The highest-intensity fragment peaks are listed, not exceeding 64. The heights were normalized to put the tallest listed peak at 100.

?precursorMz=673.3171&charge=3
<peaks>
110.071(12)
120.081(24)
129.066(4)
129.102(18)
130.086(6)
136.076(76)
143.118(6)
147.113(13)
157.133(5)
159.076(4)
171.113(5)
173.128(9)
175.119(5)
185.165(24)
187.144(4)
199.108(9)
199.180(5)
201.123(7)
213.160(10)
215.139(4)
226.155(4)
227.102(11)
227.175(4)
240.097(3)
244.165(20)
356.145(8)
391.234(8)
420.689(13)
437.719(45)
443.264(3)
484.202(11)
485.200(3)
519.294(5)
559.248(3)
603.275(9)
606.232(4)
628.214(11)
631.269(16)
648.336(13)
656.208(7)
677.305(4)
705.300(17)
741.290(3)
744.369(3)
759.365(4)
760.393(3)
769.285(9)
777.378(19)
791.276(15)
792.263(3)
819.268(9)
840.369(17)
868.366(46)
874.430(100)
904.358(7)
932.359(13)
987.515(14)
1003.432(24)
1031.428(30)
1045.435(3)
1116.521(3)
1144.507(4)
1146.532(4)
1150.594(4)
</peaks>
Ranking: {"VLGFC(+47.98)HYYLPEEQFPK": "85%", "other": "15%"}
PTMs: trioxidation on C5
Share of listed intensity explained: 77%
Residues the ladder does not order: V1-L2, G3-H6
Ion assignments: 147.113 y1, 244.165 y2, 391.234 y3, 519.294 y4, 648.336 y5, 777.378 y6, 874.430 y7, 437.719 y7++, 987.515 y8, 213.160 b2, 705.300 b6, 868.366 b7, 1031.428 b8, 1144.507 b9, 129.102 y1-H2O, 130.086 y1-NH3, 226.155 y2-H2O, 759.365 y6-H2O, 185.165 a2, 677.305 a6, 840.369 a7, 1003.432 a8, 1116.521 a9, 143.118 int(LG-CO), 171.113 int(LG), 199.108 int(PE-CO), 227.102 int(PE), 356.145 int(PEE), 484.202 int(PEEQ), 631.269 int(PEEQF), 110.071 imm H, 120.081 imm F, 136.076 imm Y

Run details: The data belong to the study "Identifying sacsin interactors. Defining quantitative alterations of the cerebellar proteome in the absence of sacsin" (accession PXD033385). The study's record names Homo sapiens and Mus musculus. The sample: strain: C57BL/6; material: cerebellum; genotype: wild type; extract: whole tissue lysate (8 M urea); method: Orbitrap Exploris 480. Proteins were proteolysed with trypsin. Fragmentation: HCD.